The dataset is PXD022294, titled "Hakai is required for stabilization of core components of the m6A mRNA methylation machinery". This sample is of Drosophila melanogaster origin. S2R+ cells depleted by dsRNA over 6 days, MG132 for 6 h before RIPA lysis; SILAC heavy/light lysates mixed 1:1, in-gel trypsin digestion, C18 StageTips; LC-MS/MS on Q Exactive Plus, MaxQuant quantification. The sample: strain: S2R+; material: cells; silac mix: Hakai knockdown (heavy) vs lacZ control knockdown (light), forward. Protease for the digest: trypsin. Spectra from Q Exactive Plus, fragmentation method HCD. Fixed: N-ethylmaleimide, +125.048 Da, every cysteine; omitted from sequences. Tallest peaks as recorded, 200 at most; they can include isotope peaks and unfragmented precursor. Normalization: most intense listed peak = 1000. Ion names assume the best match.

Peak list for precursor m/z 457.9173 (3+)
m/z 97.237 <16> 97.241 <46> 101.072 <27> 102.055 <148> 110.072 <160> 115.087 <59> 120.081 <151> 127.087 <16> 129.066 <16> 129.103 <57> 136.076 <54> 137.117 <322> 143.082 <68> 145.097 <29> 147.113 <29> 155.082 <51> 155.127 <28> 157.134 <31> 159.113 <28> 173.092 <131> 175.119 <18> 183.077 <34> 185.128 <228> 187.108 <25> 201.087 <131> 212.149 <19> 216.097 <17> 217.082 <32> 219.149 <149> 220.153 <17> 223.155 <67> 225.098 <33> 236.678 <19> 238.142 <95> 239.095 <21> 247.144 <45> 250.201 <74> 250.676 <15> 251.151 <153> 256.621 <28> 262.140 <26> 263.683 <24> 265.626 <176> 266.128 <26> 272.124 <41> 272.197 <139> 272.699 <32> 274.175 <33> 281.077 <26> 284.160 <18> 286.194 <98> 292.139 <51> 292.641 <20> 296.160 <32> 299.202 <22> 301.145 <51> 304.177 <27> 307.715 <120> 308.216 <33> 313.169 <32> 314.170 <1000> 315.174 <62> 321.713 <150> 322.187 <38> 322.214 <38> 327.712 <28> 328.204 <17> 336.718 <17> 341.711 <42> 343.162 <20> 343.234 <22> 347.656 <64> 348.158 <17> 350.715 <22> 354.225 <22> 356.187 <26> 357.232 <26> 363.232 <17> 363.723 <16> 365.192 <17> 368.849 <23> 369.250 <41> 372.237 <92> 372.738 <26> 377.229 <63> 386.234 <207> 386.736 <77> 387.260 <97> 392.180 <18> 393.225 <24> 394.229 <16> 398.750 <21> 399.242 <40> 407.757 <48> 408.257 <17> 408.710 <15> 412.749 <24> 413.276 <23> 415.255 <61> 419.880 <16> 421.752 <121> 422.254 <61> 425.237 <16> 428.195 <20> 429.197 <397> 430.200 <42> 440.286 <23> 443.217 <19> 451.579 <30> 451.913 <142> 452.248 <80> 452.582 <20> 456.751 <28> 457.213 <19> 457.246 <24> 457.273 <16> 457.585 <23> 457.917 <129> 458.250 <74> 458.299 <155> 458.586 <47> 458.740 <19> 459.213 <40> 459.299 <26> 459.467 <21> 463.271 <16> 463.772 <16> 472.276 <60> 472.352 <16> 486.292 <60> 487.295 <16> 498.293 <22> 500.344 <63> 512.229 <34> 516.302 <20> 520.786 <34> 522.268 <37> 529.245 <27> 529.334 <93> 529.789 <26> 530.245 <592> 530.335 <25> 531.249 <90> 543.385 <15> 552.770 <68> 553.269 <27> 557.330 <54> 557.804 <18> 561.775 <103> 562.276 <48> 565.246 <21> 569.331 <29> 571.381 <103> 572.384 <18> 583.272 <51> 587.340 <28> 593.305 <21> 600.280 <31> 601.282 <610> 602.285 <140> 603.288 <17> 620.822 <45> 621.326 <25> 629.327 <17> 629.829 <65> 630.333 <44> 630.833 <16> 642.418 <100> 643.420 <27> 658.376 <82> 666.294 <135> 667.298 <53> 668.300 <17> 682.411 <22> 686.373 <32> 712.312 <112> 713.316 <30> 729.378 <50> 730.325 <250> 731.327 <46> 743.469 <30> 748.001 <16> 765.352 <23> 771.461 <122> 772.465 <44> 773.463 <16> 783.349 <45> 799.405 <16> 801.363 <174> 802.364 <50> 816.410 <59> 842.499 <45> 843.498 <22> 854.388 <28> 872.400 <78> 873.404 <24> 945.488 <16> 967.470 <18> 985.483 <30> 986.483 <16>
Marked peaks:
102.055	immonium E
110.072	immonium H
115.087	int. AA-CO
143.082	int. AA
145.097	int. AT-CO
155.082	int. AT-H2O
173.092	int. AT
183.077	int. AE-H2O
185.128	y1
201.087	int. AE
217.082	int. TD
223.155	int. HL-CO
250.201	b2
250.676	b4^2
251.151	int. HL
256.621	y4-H2O^2
265.626	y4^2
266.128	y4^2 13C
272.124	int. AAE
274.175	int. K(+8)H
286.194	b5^2
292.139	y5-H2O^2
292.641	y5-H2O^2 13C
296.160	y2-H2O
301.145	y5^2
314.170	y2
315.174	y2 13C
321.713	b6^2
322.187	int. HLA
322.214	b6^2 13C
343.162	int. AAEA
369.250	b3-H2O
377.229	b7-H2O^2
386.234	b7^2
386.736	b7^2 13C
387.260	b3
392.180	y7-H2O^2
393.225	int. HLAA
412.749	b8-H2O^2
421.752	b8^2
422.254	b8^2 13C
429.197	y3
430.200	y3 13C
451.913	precursor-H2O^3
452.248	precursor-H2O^3 13C
452.582	precursor-H2O^3 13C2
457.917	precursor^3
458.250	precursor^3 13C
458.299	int. K(+8)HLA
458.586	precursor^3 13C2
463.271	b9-H2O^2
463.772	b9-H2O^2 13C
472.276	b9^2
472.352	a4
500.344	b4
520.786	b10-H2O^2
529.789	b10^2
530.245	y4
531.249	y4 13C
543.385	a5
552.770	y10-H2O^2
553.269	y10-H2O^2 13C
561.775	y10^2
562.276	y10^2 13C
571.381	b5
572.384	b5 13C
583.272	y5-H2O
601.282	y5
602.285	y5 13C
603.288	y5 13C2
620.822	y11-H2O^2
621.326	y11-H2O^2 13C
629.829	y11^2
630.333	y11^2 13C
630.833	y11^2 13C2
642.418	b6
643.420	b6 13C
686.373	precursor^2
712.312	y6-H2O
713.316	y6-H2O 13C
730.325	y6
731.327	y6 13C
743.469	a7
771.461	b7
772.465	b7 13C
773.463	b7 13C2
783.349	y7-H2O
801.363	y7
802.364	y7 13C
842.499	b8
843.498	b8 13C
854.388	y8-H2O
872.400	y8
873.404	y8 13C
967.470	y9-H2O
985.483	y9
986.483	y9 13C
What it could be:
#1 IK(+8)HLAAEATDER(+10), probability 99%
Mass error: +2.0 ppm; Matched intensity: 69%; Source protein: 60S ribosomal export protein NMD3 (Nmd3, Q9UB80); Protein's organism: Drosophila melanogaster